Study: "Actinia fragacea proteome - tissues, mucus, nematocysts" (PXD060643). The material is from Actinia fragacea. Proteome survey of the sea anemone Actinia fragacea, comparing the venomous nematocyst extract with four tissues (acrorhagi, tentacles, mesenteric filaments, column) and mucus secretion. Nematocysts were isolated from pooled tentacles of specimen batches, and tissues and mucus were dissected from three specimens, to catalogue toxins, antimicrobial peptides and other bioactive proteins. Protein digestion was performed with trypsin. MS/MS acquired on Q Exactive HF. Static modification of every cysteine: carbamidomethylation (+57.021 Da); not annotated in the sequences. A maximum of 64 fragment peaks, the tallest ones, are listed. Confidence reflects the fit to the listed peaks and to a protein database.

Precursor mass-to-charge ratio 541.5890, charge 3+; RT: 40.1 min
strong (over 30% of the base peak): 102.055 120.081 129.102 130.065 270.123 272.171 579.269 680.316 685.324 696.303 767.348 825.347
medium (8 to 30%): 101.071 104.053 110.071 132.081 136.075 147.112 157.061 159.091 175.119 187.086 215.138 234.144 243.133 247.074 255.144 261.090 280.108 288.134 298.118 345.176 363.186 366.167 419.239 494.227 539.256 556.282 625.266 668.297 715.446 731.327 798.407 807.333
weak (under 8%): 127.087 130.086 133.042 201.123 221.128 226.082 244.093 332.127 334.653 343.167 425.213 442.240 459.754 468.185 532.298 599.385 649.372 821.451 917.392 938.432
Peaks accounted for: immonium Q = 101.071, immonium E = 102.055, immonium M = 104.053, y1-H2O = 129.102, y1-NH3 = 130.086, y1 = 147.112, y2 = 234.144, internal EAM = 332.127, b6-NH3^2 = 334.653, b6^2 = 343.167, y3-H2O = 345.176, y3 = 363.186, b4-NH3 = 425.213, b4 = 442.240, y4 = 494.227, b5-NH3 = 539.256, b5 = 556.282, y5 = 625.266, b6-NH3 = 668.297, b6 = 685.324, y6 = 696.303, b7 = 798.407, y7-H2O = 807.333, y7 = 825.347, y8 = 938.432
Potential peptides:
1) KNAQNELEAMMESK (99%)
Modified residues: none; Molecular formula: C65H111N19O25S2; Mass error: +0.7 ppm; Source protein: Myosin-10-like (LOC116307794, A0A6P8J216); Neutral mass: 1621.745 Da; Stretches of unproven order: K1-Q4